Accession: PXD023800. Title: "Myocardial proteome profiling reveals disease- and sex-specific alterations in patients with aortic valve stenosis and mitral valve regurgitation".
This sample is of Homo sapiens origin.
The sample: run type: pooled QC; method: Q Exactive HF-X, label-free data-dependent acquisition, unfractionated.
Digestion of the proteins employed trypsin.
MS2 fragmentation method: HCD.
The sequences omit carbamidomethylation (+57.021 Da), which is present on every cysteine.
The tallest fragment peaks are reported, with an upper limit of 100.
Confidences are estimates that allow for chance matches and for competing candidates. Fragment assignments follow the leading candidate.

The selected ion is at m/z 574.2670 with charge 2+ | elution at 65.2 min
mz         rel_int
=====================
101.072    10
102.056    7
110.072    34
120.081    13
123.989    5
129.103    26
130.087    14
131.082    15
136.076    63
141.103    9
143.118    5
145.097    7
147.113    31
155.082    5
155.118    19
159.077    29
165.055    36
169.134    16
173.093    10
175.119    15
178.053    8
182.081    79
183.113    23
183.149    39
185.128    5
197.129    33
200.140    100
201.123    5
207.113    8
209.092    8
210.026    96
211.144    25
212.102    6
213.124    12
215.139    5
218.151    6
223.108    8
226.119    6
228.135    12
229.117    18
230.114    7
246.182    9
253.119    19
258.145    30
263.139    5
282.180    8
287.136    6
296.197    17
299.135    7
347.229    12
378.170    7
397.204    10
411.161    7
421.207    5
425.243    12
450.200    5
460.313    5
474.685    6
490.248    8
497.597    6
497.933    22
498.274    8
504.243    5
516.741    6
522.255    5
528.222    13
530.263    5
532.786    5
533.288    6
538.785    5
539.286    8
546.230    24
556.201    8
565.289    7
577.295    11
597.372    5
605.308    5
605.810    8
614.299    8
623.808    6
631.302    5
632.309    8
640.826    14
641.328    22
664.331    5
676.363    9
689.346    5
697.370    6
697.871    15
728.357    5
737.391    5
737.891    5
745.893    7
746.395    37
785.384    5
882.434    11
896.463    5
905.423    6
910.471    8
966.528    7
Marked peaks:
* 182.081 = y1 +Y
* 253.119 = y2 +A
* 159.077 = b2 +SA
* 258.145 = b3 +V
* 421.207 = b4 +Y
* 522.255 = b5 +T
* 504.243 = b5-18
* 632.309 = b6-18
* 131.082 = a2
* 101.072 = immonium Q
* 136.076 = immonium Y
Hits:
1) SAVYTQGSTAY (very high)
Modifications: none | Theoretical neutral mass: 1146.5193 Da | Protein match: Myomesin-1 (MYOM1, P52179) | Location: 36-46 | Protein's organism: Homo sapiens | Measured neutral mass: 1146.519 Da | Order not fixed by the main ion series: S1-A2, Q6-T9